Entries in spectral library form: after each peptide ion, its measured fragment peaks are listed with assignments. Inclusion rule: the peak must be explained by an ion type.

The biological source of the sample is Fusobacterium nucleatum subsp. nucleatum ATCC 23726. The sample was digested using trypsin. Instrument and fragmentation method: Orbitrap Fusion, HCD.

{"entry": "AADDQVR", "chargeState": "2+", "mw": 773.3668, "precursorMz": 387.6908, "mass": [101.071,112.088,115.086,143.081,158.092,175.119,231.063,257.163,274.188,352.178,359.118,385.215,402.247,517.274,632.304,703.341], "abundance": [8,11,100,44,21,78,11,11,20,16,14,11,69,55,85,32], "assignment": ["imm Q","imm R-NH3","a2","b2","y1-NH3","y1","int. DD","y2-NH3","y2","y6^2","int. DDQ","y3-NH3","y3","y4","y5","y6"]}
Certainty: 0.99